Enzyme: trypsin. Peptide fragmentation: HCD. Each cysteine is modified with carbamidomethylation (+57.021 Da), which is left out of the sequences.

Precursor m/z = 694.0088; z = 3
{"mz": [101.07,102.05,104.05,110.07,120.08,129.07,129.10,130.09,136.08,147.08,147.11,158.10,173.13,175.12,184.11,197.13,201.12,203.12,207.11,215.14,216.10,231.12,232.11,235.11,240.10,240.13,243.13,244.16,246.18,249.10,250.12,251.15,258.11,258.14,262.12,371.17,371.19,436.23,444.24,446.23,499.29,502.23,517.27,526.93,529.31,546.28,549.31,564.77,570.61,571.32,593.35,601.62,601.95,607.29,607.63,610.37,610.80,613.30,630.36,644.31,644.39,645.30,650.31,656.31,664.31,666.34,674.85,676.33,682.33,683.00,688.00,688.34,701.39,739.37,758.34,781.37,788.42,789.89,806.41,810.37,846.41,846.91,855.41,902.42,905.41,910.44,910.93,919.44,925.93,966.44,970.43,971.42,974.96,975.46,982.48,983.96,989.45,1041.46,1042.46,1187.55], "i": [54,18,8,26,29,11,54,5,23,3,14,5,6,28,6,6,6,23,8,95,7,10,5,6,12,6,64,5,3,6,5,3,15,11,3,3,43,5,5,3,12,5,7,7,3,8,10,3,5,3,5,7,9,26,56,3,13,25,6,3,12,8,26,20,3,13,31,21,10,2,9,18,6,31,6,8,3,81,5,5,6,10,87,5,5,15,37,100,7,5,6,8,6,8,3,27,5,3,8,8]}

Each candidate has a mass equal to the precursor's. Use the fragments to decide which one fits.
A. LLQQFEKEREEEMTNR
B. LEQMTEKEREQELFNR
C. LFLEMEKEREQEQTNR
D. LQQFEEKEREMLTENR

It is B, LEQMTEKEREQELFNR. Tally of matched b and y ions: 3 for A, 16 for B, 4 for C and 4 for D.

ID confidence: 0.99
Labelled peaks: Q immonium (101.07) | E immonium (102.05) | M immonium (104.05) | F immonium (120.08) | y(1) (175.12) | a(2) (215.14) | internal EQ-18 (240.10) | internal EK-18 (240.13) | b(2) (243.13) | internal EQ (258.11) | internal EK (258.14) | internal FN (262.12) | b(3) (371.19) | y(3) (436.23) | b(4) (502.23) | y(8)^2 (546.28) | y(4) (549.31) | b(9)-17^2 (564.77) | y(13)^3 (570.61) | y(9)^2 (610.80) | y(14)^3 (613.30) | y(15)^3 (656.31) | y(10)^2 (674.85) | precursor-18^3 (688.00) | precursor-17^3 (688.34) | y(11)^2 (739.37) | y(12)^2 (789.89) | y(6) (806.41) | y(13)-18^2 (846.41) | y(13)-17^2 (846.91) | y(13)^2 (855.41) | y(14)-18^2 (910.44) | y(14)-17^2 (910.93) | y(14)^2 (919.44) | y(15)-18^2 (974.96) | y(15)-18^2 isotope (975.46) | y(15)^2 (983.96) | b(8) (989.45)